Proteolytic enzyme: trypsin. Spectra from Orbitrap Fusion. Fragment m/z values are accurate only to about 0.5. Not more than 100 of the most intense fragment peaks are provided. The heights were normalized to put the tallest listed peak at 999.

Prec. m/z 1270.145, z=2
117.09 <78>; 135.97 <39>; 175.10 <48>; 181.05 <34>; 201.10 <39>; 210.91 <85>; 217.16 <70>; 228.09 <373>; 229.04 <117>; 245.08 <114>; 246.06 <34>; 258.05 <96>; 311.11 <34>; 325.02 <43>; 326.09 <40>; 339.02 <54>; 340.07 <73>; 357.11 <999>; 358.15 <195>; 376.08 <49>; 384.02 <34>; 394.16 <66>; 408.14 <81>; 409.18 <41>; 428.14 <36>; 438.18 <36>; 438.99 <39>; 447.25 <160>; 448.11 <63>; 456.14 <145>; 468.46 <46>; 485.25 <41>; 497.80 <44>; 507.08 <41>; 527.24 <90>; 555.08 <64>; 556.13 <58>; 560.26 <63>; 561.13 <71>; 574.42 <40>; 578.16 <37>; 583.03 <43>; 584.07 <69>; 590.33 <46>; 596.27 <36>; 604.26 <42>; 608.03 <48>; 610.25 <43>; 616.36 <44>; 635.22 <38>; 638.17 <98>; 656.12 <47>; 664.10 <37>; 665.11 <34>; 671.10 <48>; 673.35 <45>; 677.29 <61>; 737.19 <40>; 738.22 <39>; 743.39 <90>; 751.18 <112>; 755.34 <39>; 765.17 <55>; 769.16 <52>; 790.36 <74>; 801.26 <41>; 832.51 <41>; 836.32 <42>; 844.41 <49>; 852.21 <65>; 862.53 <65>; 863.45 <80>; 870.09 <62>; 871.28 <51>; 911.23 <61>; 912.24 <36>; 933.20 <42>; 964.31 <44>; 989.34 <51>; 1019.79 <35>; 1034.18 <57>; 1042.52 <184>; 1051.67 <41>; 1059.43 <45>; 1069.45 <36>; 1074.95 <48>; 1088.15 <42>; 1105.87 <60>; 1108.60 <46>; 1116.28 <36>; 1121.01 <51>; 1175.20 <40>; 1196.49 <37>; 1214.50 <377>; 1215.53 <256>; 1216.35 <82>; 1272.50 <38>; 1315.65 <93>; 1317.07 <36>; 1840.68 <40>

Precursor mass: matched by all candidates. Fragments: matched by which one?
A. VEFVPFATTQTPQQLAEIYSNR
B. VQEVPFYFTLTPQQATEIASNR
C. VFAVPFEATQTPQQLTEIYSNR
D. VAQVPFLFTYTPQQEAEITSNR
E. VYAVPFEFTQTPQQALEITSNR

Option B. Matched b and y ions stand at 7 for A, 15 for B, 3 for C, 9 for D and 6 for E.

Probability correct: 99%
Peaks accounted for: 135.97 [imm Y], 175.10 [y1], 228.09 [b2], 340.07 [b3-NH3], 357.11 [b3], 376.08 [y3], 428.14 [a4], 438.18 [b4-H2O], 447.25 [y4], 448.11 [y4 isotope], 456.14 [b4], 560.26 [y5], 790.36 [y7], 844.41 [y8-NH3], 863.45 [b7], 989.34 [y9], 1042.52 [y18++], 1214.50 [y11], 1215.53 [y11 isotope], 1315.65 [y12]